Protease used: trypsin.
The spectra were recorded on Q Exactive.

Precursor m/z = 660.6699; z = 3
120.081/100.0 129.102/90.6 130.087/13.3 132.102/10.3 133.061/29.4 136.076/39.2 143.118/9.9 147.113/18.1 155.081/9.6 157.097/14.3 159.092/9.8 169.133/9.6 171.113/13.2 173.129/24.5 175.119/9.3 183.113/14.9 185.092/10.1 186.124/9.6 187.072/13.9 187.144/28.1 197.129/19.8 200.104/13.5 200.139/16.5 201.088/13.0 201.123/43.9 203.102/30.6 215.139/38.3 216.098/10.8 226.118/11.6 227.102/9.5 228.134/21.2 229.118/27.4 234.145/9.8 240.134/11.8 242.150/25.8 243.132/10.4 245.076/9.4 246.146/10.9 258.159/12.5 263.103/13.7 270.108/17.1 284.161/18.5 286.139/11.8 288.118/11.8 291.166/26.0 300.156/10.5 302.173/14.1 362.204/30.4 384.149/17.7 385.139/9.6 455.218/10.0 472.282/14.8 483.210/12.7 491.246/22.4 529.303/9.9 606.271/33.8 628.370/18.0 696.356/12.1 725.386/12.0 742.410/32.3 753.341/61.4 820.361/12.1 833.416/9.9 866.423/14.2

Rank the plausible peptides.
KTLEGVNIGDSLFDEAGSK
Assignment confidence: 0.99

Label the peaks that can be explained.
120.081 -> imm F | 129.102 -> y1-H2O | 753.341 -> y7 | 606.271 -> y6 | 742.410 -> b7 | 362.204 -> y4 | 291.166 -> y3 | 491.246 -> y5 | 147.113 -> y1 | 628.370 -> b6 | 472.282 -> b4 | 866.423 -> y8 | 130.087 -> y1-NH3 | 725.386 -> b7-NH3 | 286.139 -> int EGV | 216.098 -> int AGS | 300.156 -> int LEG | 529.303 -> b5 | 234.145 -> y2

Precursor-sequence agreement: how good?
The m/z calculates to 660.6689, so the error is +1.6 ppm.

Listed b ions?
b4, b5, b6 and b7.